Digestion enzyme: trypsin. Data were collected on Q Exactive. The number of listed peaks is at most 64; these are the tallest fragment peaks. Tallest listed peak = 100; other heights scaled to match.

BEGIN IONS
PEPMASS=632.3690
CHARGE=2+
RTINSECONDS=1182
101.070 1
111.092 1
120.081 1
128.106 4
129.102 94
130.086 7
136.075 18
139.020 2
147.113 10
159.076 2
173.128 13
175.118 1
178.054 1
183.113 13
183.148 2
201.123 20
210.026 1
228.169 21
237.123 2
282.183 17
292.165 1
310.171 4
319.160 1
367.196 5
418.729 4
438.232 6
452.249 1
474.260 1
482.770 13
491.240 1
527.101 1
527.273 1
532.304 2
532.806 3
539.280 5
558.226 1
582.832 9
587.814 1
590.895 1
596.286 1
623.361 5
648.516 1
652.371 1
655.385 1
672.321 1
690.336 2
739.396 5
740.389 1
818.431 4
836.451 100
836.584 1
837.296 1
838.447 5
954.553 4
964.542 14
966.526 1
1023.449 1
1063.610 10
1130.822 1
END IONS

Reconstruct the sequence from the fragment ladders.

Neutral mass 1262.723 Da (precursor m/z 632.3690, 2+).

y ladder as read from the C-terminus, with water plus a proton (19.018) as the base:
y1 147.113: +128.095 = K
y2 310.171: +163.058 = Y
y3 367.196: +57.025 = G
y4 438.232: +71.036 = A
y5 539.280: +101.048 = T
y6 652.371: +113.091 = L/I
y7 739.396: +87.025 = S
y8 836.451: +97.055 = P
y9 964.542: +128.091 = K
y10 1063.610: +99.068 = V
Beyond the last y ion, up to the whole peptide (MH+): 200.12 = perhaps L/I + S, or T + V (order unknown)

The b series goes from the N-terminus, and its starting value is a proton (1.007):
b2 201.123: +200.116 = perhaps L/I + S, or T + V (order unknown)
b(n) 954.553: +753.430 = a stretch of undetermined residues
What remains between the final b ion and the whole peptide (MH+, less water)? 291.17 = perhaps K + Y (order unknown)

Combined: <200.116>VKPSLTAGYK. These steps give only the mass of each gap. Each L may be isoleucine.

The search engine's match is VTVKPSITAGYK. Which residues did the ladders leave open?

The gap of 200.116 is VT, calculated 200.116.
The peptide's calculated mass is 1262.723 Da.

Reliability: 99%
Matched peaks: 147.113 [y1] | 310.171 [y2] | 367.196 [y3] | 438.232 [y4] | 539.280 [y5] | 652.371 [y6] | 739.396 [y7] | 836.451 [y8] | 418.729 [y8^2] | 964.542 [y9] | 482.770 [y9^2] | 1063.610 [y10] | 532.304 [y10^2] | 582.832 [y11^2] | 201.123 [b2] | 954.553 [b10] | 129.102 [y1-H2O] | 130.086 [y1-NH3] | 292.165 [y2-H2O] | 818.431 [y8-H2O] | 474.260 [y9-NH3^2] | 183.113 [b2-H2O] | 282.183 [b3-H2O] | 173.128 [a2] | 623.361 [prec-H2O^2] | 228.169 [int(VK)] | 136.075 [Imm-Y]